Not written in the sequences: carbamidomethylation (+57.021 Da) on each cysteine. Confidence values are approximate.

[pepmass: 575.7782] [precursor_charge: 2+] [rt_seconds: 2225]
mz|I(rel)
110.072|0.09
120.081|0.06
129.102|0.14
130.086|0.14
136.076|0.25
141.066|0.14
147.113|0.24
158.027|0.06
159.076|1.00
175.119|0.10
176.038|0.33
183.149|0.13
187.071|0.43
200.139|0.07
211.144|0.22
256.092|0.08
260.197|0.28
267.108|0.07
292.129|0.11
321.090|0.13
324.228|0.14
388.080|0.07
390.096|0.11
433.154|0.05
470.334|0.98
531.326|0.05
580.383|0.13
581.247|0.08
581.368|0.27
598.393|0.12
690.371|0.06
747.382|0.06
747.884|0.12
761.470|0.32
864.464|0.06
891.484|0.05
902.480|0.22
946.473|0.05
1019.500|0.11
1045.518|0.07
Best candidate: (carb)-DACYQPIIK (probable, 90%)
Chemical formula: C50H79N13O16S; Precursor error: -6.1 ppm; Share of listed intensity explained: 36%; Bonds covered: 4 of 8; Source protein: Carnosine N-methyltransferase (CARNMT1, Q8N4J0); Taxon: Homo sapiens; Observed mass: 1149.542 Da
Explained peaks: y1 +K (147.113), y2 +I (260.197), y4 +PI (470.334), y5 +Q (598.393), y1-H2O (129.102), y1-NH3 (130.086), y5-NH3 (581.368), internal-PII (324.228), immonium Y (136.076)

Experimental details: The biological material was derived from Homo sapiens. The proteins underwent trypsin digestion. Which fragmentation method? HCD.